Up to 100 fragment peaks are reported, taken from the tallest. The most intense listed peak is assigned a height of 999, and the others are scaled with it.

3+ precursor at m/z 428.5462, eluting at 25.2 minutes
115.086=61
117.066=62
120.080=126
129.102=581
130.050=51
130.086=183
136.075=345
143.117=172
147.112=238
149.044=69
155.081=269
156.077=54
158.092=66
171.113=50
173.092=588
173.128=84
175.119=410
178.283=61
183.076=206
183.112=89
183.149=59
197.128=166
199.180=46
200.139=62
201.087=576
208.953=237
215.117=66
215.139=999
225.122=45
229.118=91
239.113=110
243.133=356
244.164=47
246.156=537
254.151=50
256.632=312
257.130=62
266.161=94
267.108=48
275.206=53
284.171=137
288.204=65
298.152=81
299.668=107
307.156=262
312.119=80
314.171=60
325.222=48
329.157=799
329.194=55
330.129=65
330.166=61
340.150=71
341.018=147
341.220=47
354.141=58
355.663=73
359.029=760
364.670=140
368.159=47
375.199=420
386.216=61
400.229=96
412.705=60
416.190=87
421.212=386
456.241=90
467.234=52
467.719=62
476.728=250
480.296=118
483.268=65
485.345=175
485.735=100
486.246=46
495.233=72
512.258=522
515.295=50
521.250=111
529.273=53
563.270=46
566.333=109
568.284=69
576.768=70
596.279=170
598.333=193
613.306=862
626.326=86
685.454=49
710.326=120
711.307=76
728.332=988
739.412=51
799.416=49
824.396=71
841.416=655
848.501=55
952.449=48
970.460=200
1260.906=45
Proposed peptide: LEAELN(+0.98)THEAR, probability 0.99
Elemental formula: C53H86N16O21
Calculated monoisotopic mass: 1282.6153 Da
Error: +1.1 ppm
Intensity explained: 58%
Cleavages seen: 9 of 10
Observed mass: 1282.617 Da
Labelled peaks: 175.12 (y1) | 246.16 (y2) | 375.20 (y3) | 512.26 (y4) | 256.63 (y4^2) | 613.31 (y5) | 307.16 (y5^2) | 728.33 (y6) | 364.67 (y6^2) | 841.42 (y7) | 421.21 (y7^2) | 970.46 (y8) | 485.74 (y8^2) | 521.25 (y9^2) | 243.13 (b2) | 314.17 (b3) | 158.09 (y1-NH3) | 495.23 (y4-NH3) | 596.28 (y5-NH3) | 298.15 (y5-H2O^2) | 710.33 (y6-H2O) | 711.31 (y6-NH3) | 355.66 (y6-H2O^2) | 824.40 (y7-NH3) | 952.45 (y8-H2O) | 476.73 (y8-H2O^2) | 576.77 (y10-H2O^2) | 225.12 (b2-H2O) | 215.14 (a2) | 173.09 (internal EA-CO) | 183.08 (internal EA-H2O) | 201.09 (internal EA) | 229.12 (internal LN(+0.98)) | 239.11 (internal TH) | 267.11 (internal HE) | 312.12 (internal EAE-H2O) | 330.13 (internal EAE) | 330.17 (internal LN(+0.98)T) | 354.14 (internal N(+0.98)TH) | 368.16 (internal THE)

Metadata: Proteins were cut into peptides with trypsin. These spectra were measured on Orbitrap Fusion Lumos.